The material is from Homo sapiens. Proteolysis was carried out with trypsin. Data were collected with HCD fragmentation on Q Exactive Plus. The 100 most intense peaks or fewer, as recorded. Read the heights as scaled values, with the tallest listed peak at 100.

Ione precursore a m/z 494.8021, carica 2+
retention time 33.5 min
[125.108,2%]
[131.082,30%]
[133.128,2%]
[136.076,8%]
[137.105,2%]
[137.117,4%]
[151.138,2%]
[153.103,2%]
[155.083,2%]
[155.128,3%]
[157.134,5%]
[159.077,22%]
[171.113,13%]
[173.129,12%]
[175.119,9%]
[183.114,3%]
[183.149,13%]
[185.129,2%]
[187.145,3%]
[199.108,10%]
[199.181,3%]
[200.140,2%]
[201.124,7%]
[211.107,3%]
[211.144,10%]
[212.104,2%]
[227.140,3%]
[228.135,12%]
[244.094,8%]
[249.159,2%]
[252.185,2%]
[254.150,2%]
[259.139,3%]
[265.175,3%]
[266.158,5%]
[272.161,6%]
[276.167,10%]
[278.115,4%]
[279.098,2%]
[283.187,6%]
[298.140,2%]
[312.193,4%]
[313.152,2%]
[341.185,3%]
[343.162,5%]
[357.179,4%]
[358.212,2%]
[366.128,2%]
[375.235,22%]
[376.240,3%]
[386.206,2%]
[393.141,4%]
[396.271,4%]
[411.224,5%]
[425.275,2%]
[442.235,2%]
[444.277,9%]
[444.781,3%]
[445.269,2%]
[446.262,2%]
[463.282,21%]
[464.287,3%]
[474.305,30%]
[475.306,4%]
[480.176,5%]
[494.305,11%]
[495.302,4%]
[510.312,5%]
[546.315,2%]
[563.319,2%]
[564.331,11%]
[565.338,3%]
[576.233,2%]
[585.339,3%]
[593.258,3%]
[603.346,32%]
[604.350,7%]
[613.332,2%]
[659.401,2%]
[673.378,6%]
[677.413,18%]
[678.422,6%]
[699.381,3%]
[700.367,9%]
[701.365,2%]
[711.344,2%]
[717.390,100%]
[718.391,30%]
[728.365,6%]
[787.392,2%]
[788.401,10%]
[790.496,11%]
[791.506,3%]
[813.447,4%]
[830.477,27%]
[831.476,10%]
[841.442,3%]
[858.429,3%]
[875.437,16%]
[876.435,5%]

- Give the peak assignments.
  151.138 [y1 +K[+4.0251]] | 252.185 [y2 +T] | 463.282 [y4 +PN] | 564.331 [y5 +T] | 677.413 [y6 +I] | 790.496 [y7 +I] | 444.277 [y8^2 +P] | 199.108 [b2 +TP] | 312.193 [b3 +I] | 425.275 [b4 +I] | 133.128 [y1-H2O] | 445.269 [y4-H2O] | 546.315 [y5-H2O] | 659.401 [y6-H2O] | 171.113 [a2] | 444.781 [y8^2 M+1] | 464.287 [y4 M+1] | 565.338 [y5 M+1] | 678.422 [y6 M+1] | 791.506 [y7 M+1]

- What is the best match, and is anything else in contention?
  1. TPIITPNTK[+4.0251] | 99%

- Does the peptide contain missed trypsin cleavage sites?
  No, none.